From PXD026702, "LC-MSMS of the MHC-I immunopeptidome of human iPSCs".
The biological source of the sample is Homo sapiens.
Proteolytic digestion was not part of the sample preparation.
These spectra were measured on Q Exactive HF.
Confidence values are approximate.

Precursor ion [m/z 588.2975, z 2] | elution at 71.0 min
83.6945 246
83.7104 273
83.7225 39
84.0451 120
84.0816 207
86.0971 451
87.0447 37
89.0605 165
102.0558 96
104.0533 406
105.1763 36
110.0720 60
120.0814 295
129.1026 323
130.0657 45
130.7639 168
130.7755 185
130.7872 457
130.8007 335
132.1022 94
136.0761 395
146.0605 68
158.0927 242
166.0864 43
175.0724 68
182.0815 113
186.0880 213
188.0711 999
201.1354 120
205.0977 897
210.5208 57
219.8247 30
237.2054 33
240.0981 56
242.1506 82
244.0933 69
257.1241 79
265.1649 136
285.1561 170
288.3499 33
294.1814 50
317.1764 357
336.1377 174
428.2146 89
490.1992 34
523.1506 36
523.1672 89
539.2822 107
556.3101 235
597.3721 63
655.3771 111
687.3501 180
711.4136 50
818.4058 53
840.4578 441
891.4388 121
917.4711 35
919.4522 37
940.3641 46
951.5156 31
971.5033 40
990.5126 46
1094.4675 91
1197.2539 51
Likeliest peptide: NAVKALNEMW - 99%
Calculated monoisotopic mass: 1174.5805 Da
Bonds covered: 6 of 9
Observed mass: 1174.580 Da
Peaks accounted for: 84.0451 [imm(E-H2O)]; 84.0816 [imm(K-NH3)]; 86.0971 [imm(L/I)]; 102.0558 [imm(E)]; 104.0533 [imm(M)]; 158.0927 [a2]; 186.0880 [b2]; 205.0977 [y1]; 285.1561 [b3]; 336.1377 [y2]; 428.2146 [ALNE internal]; 597.3721 [b6]; 711.4136 [b7]; 840.4578 [b8]; 891.4388 [y7]; 971.5033 [b9]; 990.5126 [y8]